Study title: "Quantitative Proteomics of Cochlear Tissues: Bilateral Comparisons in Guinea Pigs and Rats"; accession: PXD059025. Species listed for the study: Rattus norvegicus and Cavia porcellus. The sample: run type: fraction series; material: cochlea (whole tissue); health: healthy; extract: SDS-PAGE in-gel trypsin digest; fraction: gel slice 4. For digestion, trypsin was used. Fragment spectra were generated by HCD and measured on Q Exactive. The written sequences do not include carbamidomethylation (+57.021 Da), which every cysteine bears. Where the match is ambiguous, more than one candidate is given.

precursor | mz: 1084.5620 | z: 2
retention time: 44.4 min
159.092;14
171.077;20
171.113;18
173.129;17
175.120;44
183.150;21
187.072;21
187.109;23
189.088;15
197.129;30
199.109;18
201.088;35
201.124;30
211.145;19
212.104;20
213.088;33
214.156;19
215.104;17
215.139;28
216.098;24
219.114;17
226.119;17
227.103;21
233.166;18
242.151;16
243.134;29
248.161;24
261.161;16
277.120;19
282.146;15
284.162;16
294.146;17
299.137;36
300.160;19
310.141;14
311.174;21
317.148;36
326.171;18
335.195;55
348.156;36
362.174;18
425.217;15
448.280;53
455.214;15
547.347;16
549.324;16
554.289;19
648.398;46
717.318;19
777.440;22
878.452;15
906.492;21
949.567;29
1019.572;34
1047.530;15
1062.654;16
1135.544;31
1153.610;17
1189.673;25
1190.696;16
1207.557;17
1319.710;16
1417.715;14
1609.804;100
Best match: TSQIGESFEGILEETVISTK - confident, 99%
Modifications: none
Mass error: +9.1 ppm
Explained intensity: 26%
Source protein: Internexin neuronal intermediate filament protein alpha (INA, H0V286)
Position in protein: 464-483
Species: Cavia porcellus
Observed mass: 2167.109 Da
Annotated peaks:
b2-H2O	171.077
b2	189.088
y2	248.161
b3-H2O	299.137
b3	317.148
y3	335.195
y4	448.280
y5	547.347
y6	648.398
y7	777.440
y8	906.492
y9	1019.572
y11	1189.673